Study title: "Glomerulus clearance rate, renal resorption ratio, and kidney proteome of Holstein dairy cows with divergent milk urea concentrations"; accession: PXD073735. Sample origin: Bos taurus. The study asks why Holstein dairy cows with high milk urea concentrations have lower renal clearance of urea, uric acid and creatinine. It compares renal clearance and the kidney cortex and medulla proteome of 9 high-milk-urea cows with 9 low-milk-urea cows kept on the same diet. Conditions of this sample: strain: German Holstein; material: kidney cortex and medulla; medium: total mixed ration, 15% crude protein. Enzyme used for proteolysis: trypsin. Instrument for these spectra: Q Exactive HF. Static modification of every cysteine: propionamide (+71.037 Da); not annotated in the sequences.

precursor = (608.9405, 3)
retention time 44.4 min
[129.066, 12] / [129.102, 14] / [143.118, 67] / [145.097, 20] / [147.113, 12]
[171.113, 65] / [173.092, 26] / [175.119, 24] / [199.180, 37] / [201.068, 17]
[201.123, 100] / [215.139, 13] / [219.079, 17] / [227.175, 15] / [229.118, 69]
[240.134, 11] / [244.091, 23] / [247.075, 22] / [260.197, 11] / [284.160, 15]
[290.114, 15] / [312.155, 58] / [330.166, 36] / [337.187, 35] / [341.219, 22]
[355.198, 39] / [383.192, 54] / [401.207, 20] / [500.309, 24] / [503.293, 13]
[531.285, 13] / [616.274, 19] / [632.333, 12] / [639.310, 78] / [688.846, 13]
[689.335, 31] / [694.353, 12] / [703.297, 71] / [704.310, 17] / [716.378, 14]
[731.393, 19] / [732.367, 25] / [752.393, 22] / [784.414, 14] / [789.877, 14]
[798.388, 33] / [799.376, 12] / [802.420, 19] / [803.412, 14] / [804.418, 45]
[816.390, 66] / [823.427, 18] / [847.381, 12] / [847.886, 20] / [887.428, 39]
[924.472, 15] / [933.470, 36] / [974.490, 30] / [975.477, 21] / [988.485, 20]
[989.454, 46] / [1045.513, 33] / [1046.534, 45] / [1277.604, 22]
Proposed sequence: MDDSVGCLETAEEAKR, 99%
Modified residues: only the fixed ones
Theoretical neutral mass: 1823.8030 Da
Precursor error: -1.8 ppm
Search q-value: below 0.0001
Stretches of unproven order: G6-C7, T10-A11, E13-K15
Matched peaks: 175.119 y1 +R; 503.293 y4 +EAK; 632.333 y5 +E; 804.418 y7 +TA; 933.470 y8 +E; 1046.534 y9 +L; 1277.604 y11 +GC; 639.310 y11++; 688.846 y12++ +V; 732.367 y13++ +S; 789.877 y14++ +D; 847.381 y15++ +D; 247.075 b2 +MD; 219.079 a2; 847.886 y15++ M+1